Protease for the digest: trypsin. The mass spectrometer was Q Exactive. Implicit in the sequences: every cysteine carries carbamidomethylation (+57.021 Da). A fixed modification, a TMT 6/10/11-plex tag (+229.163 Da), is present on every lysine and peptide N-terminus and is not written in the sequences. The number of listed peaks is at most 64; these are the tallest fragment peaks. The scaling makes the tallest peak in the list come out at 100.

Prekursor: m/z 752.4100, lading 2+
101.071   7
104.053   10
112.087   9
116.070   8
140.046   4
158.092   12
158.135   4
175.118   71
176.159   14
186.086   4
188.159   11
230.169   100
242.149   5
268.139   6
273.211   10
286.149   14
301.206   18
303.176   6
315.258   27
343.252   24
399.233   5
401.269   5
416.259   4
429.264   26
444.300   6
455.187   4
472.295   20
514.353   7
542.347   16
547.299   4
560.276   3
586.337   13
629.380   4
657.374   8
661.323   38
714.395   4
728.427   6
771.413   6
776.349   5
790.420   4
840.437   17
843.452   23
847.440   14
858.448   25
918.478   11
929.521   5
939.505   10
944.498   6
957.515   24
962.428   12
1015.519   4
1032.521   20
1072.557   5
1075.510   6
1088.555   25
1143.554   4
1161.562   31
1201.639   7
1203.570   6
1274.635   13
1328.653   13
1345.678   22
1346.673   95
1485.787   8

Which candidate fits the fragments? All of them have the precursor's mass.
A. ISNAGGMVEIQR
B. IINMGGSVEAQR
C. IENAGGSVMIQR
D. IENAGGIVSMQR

C fits best.

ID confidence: 99%
Annotated peaks:
mz,ion
101.07,Imm-Q
104.05,Imm-M
112.09,Imm-R-NH3
158.09,y1-NH3
175.12,y1
186.09,internal-NA
230.17,whole tag
242.15,internal-IQ
286.15,y2-NH3
303.18,y2
315.26,a1
343.25,b1
399.23,y3-NH3
416.26,y3
444.30,a2
472.30,b2
547.30,y4
586.34,b3
629.38,a4
657.37,b4
714.40,b5
771.41,b6
790.42,y7
840.44,b7-H2O
847.44,y8
858.45,b7
918.48,y9
929.52,a8
939.51,b8-H2O
957.52,b8
1032.52,y10
1088.56,b9
1143.55,y11-H2O
1161.56,y11
1201.64,b10